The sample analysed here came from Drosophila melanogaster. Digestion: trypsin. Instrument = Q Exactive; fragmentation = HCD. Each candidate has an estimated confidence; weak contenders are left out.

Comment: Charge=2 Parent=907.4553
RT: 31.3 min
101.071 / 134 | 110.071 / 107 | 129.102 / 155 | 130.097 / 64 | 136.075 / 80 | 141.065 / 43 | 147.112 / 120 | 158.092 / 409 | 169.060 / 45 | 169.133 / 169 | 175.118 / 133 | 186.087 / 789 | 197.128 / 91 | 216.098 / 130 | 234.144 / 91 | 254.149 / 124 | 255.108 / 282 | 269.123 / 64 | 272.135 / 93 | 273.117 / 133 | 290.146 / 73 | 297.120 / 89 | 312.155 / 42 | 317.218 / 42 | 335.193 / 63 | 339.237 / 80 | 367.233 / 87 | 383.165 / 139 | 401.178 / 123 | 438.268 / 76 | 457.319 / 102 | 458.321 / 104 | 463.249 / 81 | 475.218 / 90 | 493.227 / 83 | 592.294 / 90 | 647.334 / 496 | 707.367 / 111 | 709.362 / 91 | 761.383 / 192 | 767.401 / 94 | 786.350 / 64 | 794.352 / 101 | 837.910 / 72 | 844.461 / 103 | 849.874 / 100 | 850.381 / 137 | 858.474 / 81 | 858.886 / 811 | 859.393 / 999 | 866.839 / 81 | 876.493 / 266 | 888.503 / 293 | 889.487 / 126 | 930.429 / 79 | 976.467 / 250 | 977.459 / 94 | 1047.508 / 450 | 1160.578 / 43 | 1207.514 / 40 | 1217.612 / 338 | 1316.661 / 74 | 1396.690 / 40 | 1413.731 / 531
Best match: NASQPVGIASQNPSQTSK (99%)
Mods: none | Formula: C74H124N24O29 | Calculated monoisotopic mass: 1812.8966 Da | Share of listed intensity explained: 54% | Backbone bonds with an ion: 14 of 17 | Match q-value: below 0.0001 | Protein match: RE27803p (Dmel\CG1360, Q6NR22) | Order not shown by the fragments: N1-A2, S10-Q11, P13-S14
Fragment ions: [(101.071, "imm. Q"), (129.102, "y1-H2O"), (147.112, "y1"), (158.092, "a2"), (169.060, "b2-NH3"), (169.133, "int. PV-CO"), (186.087, "b2"), (197.128, "int. PV"), (216.098, "int. SQ"), (234.144, "y2"), (254.149, "int. PVG"), (255.108, "b3-H2O"), (273.117, "b3"), (335.193, "y3"), (367.233, "int. PVGI"), (383.165, "b4-H2O"), (401.178, "b4"), (438.268, "int. PVGIA"), (463.249, "y4"), (647.334, "y6"), (707.367, "y14^2"), (761.383, "y7"), (767.401, "b8"), (976.467, "y9"), (1047.508, "y10"), (1160.578, "y11"), (1217.612, "y12"), (1316.661, "y13"), (1396.690, "y14-NH3"), (1413.731, "y14")]